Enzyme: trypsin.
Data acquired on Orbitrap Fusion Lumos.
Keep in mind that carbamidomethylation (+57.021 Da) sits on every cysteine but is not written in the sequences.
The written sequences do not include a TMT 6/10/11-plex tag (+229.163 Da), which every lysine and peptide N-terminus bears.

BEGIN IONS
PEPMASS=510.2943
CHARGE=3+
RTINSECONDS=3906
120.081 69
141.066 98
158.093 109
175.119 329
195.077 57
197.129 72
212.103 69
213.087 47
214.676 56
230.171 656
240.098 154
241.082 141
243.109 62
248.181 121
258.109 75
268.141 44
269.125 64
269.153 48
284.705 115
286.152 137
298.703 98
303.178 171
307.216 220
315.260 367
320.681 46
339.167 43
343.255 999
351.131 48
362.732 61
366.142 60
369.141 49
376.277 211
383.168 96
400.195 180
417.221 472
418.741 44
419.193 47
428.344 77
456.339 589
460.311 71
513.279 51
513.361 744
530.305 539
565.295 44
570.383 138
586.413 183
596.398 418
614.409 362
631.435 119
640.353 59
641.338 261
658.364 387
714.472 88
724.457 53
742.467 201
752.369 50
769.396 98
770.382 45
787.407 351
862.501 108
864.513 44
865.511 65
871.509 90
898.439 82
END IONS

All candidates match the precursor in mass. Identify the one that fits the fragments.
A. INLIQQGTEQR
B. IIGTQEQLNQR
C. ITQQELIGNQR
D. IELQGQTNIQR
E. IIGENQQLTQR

Option B. Matching the b and y ions to the spectrum gives 4 for A, 12 for B, 4 for C, 4 for D and 5 for E.

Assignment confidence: 99%
Interpreted peaks:
175.119	y1 +R
303.178	y2 +Q
417.221	y3 +N
530.305	y4 +L
658.364	y5 +Q
787.407	y6 +E
343.255	b1 +I
456.339	b2 +I
513.361	b3 +G
614.409	b4 +T
742.467	b5 +Q
871.509	b6 +E
158.093	y1-NH3
286.152	y2-NH3
400.195	y3-NH3
513.279	y4-NH3
641.338	y5-NH3
769.396	y6-H2O
770.382	y6-NH3
898.439	y7-NH3
596.398	b4-H2O
724.457	b5-H2O
315.260	a1
428.344	a2
586.413	a4
714.472	a5
240.098	internal-QE-H2O
243.109	internal-NQ
258.109	internal-QE
230.171	whole tag